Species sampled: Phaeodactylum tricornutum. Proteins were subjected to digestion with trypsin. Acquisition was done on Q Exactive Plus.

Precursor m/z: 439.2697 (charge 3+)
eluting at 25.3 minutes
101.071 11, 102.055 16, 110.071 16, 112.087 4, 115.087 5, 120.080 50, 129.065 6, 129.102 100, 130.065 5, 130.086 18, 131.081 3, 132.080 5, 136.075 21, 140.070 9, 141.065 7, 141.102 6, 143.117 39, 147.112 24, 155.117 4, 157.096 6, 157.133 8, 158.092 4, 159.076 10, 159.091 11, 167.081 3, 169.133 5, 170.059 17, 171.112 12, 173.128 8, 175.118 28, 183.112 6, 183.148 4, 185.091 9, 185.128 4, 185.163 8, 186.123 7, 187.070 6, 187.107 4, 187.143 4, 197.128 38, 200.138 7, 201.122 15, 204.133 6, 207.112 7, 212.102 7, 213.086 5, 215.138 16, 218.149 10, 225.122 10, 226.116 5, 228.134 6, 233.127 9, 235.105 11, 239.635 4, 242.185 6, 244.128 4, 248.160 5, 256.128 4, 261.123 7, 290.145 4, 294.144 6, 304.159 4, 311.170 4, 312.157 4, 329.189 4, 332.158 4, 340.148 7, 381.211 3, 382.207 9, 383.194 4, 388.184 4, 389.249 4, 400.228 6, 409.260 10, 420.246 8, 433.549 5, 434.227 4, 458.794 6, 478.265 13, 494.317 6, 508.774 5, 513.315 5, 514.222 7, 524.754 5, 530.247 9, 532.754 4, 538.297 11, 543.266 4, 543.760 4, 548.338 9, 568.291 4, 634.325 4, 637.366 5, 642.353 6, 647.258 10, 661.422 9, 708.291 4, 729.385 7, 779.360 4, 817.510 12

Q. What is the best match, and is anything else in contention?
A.
1. QTVAVGVIKATTK (firm)

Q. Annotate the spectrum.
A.
101.071: a1
129.102: y1-H2O
130.086: y1-NH3
147.112: y1
212.102: b2-H2O
213.086: b2-NH3
248.160: y2
311.170: b3-H2O
312.157: b3-NH3
382.207: b4-H2O
383.194: b4-NH3
409.260: y8^2
420.246: y4
458.794: y9^2
494.317: y10^2
538.297: b6-H2O
548.338: y5
637.366: b7-H2O
661.422: y6
817.510: y8